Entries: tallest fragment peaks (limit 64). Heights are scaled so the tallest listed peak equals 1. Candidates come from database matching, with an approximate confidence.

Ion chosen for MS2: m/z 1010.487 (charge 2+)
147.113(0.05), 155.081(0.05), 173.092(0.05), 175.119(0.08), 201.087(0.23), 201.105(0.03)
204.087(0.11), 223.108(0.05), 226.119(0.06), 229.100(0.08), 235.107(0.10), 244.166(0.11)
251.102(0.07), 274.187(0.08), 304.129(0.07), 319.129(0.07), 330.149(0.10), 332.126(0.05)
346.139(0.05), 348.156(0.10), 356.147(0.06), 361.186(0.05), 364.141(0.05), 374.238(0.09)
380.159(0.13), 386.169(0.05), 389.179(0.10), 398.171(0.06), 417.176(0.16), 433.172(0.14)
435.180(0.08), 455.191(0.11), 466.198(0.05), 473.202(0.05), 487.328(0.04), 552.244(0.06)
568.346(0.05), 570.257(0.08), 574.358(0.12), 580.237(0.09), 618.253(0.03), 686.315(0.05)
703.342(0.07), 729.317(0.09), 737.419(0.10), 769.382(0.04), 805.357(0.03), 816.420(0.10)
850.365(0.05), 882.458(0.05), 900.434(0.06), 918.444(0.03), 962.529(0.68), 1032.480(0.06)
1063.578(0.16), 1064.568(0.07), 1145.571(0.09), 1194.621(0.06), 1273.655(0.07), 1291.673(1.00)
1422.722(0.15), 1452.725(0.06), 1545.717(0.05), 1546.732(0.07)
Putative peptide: AEFSYMPMTPGAYSINIK
Chance of being right: 99%
Modifications: none | Molecular formula: C92H138N20O27S2 | Calculated monoisotopic mass: 2018.9482 Da | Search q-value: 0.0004 | Protein's organism: Dreissena polymorpha | Neutral mass: 2018.959 Da
Assignments: y1+ = 147.113 | int(PG) = 155.081 | a2+ = 173.092 | b2+ = 201.087 | int(MP-CO) = 201.105 | int(SY-CO) = 223.108 | int(PGA) = 226.119 | int(MP) = 229.100 | int(FS) = 235.107 | int(SY) = 251.102 | b3-H2O+ = 330.149 | b3+ = 348.156 | y3+ = 374.238 | int(FSY-H2O) = 380.159 | int(PGAY) = 389.179 | int(FSY) = 398.171 | b4-H2O+ = 417.176 | y4+ = 487.328 | y5+ = 574.358 | b5-H2O+ = 580.237 | y13-NH3++ = 703.342 | y6+ = 737.419 | y9+ = 962.529 | y10+ = 1063.578 | y11+ = 1194.621 | y12-H2O+ = 1273.655 | y12+ = 1291.673 | y13+ = 1422.722

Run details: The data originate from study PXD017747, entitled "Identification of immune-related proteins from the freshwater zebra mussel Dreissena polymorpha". Organism: Dreissena polymorpha. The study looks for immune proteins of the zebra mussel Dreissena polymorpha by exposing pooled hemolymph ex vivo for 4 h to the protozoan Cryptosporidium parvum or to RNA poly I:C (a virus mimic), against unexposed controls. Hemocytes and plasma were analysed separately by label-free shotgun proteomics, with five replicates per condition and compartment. Protein cleavage by trypsin. Data acquired on Q Exactive HF.